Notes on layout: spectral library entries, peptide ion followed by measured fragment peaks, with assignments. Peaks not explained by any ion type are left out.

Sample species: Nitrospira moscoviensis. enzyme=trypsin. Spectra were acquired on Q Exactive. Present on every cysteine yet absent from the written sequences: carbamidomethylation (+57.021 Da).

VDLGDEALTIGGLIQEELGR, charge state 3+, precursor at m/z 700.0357
158.090 9 y1-NH3
173.091 8 internal EA-CO
175.117 34 y1
187.107 8 a2
187.144 18 internal LT-CO
197.128 13 internal LT-H2O
201.087 14 internal EA
201.122 12 internal DL-CO
215.100 14 b2
215.137 13 internal LT
228.134 27 internal IGG
229.117 10 internal DL
232.139 37 y2
242.149 16 internal IQ
316.114 13 internal DEA
345.223 30 y3
357.180 14 y6-H2O²⁺
474.266 32 y4
603.304 55 y5
713.347 20 y6-H2O
714.340 32 y6-NH3
731.363 100 y6
844.445 59 y7
896.428 21 b9-H2O
1014.552 25 y9
1071.569 66 y10
1184.661 21 y11
Confidence: confident, 99%

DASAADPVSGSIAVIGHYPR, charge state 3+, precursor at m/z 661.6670
159.076 100 a2
169.060 12 b2-H2O
169.133 41 internal PV-CO
175.119 33 y1
185.091 15 internal DP-CO
187.071 65 b2
187.107 9 internal VS
197.127 28 internal PV
212.101 12 internal ASA-H2O
213.086 15 internal DP
230.111 10 internal ASA
256.092 72 b3-H2O
258.107 14 internal AAD
272.169 20 y2
274.102 34 b3
284.124 10 internal ADP
284.160 21 internal PVS
312.154 14 internal DPV
327.129 39 b4-H2O
329.180 14 internal GSIA
345.139 15 b4
358.148 8 internal GHY
435.232 10 y3
585.323 7 y11²⁺
628.841 13 y12²⁺
629.318 44 y5
726.900 20 y14²⁺
727.398 22 y14²⁺ 13C
742.399 41 y6
841.462 31 y7
912.501 49 y8
1025.586 24 y9
1112.623 7 y10
1169.627 29 y11
1238.668 7 y12-H2O
1256.666 55 y12
Confidence: confident, 99%

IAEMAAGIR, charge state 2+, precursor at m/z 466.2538
84.045 3 E-H2O immonium
86.097 100 L/I immonium
102.055 4 E immonium
104.053 3 M immonium
112.087 2 R-NH3 immonium
157.133 20 a2
171.113 3 internal GI
173.092 3 internal AE-CO
175.118 13 y1
185.127 17 b2
201.087 5 internal AE
314.171 3 b3
332.125 3 internal AEM
345.223 6 y3
399.230 3 y4-NH3
416.258 7 y4
487.296 10 y5
618.336 11 y6
747.380 16 y7
818.412 11 y8
Confidence: confident, 99%

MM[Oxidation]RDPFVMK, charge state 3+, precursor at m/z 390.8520
84.081 41 K-NH3 immonium
88.039 7 D immonium
104.053 100 M immonium
112.087 6 R-NH3 immonium
120.080 39 F immonium
129.102 40 y1-H2O
130.086 32 y1-NH3
147.112 38 y1
218.095 5 b3²⁺
275.608 16 b4²⁺
278.151 24 y2
344.193 9 internal PFV
377.219 13 y3
419.167 11 internal M[Oxidation]RD
486.211 7 b4-CH4SO
520.252 6 y8²⁺
524.288 6 y4
550.209 7 b4
621.337 4 y5
Confidence: fairly confident, 90%
Also possible: M[Oxidation]MRDPFVMK - doubtful, 10%

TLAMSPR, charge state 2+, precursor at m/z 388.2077
60.045 9 S immonium
70.066 28 P immonium
74.060 12 a1
86.097 100 L/I immonium
104.053 9 M immonium
112.087 7 R-NH3 immonium
158.091 6 y1-NH3
175.118 24 y1
187.143 67 a2
215.138 11 b2
255.145 10 y2-NH3
272.173 8 y2
490.238 8 y4
561.280 31 y5
Confidence: fairly confident, 95%

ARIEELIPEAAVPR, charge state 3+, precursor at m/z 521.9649
112.087 9 R-NH3 immonium
175.118 50 y1
255.144 23 y2-NH3
298.139 18 internal PEA
369.172 11 internal PEAA
370.207 57 y7²⁺
442.275 21 y4
470.275 10 b4
513.314 88 y5
599.312 98 b5
642.352 56 y6
684.401 26 a6
712.393 100 b6
739.407 93 y7
797.482 44 a7
825.483 41 b7
Confidence: confident, 99%